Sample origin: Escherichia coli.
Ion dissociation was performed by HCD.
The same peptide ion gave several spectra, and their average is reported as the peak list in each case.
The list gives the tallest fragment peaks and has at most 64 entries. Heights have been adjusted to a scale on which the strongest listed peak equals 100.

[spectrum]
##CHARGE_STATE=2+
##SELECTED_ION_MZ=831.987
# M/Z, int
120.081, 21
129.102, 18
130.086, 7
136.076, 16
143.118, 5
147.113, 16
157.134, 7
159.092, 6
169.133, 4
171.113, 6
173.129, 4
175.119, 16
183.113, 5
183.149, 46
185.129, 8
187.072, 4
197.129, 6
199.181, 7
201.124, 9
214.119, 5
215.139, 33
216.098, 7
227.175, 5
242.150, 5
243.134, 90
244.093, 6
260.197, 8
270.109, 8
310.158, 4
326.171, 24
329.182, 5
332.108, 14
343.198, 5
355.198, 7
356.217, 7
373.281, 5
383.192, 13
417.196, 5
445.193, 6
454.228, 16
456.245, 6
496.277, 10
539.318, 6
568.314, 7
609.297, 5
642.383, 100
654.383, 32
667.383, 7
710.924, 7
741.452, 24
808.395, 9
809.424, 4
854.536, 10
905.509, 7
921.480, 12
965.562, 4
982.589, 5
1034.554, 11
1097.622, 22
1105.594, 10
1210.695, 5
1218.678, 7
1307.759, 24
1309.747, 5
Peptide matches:
- LEIPIDQLVPGDIIK (99%)
Calculated monoisotopic mass: 1661.9604 Da
Share of listed intensity explained: 64%
Cleavages seen: 11 of 14
Protein: Magnesium-transporting ATPase, P-type 1 (mgtA, P0ABB8)
Position in protein: 172-186
Organism: Escherichia coli
Fragment assignments: 147.113 [y1]; 260.197 [y2]; 373.281 [y3]; 642.383 [y6]; 741.452 [y7]; 854.536 [y8]; 982.589 [y9]; 1097.622 [y10]; 1210.695 [y11]; 1307.759 [y12]; 654.383 [y12(2+)]; 710.924 [y13(2+)]; 243.134 [b2]; 356.217 [b3]; 129.102 [y1-H2O]; 130.086 [y1-NH3]; 965.562 [y9-NH3]; 215.139 [a2]; 169.133 [int. VP-CO]; 197.129 [int. VP]; 199.181 [int. II-CO]; 216.098 [int. DQ-CO]; 227.175 [int. II]; 242.150 [int. QL]; 244.093 [int. DQ]; 270.109 [int. PGD]; 326.171 [int. PID]; 383.192 [int. PGDI]; 454.228 [int. PIDQ]; 456.245 [int. DQLV]; 496.277 [int. PGDII]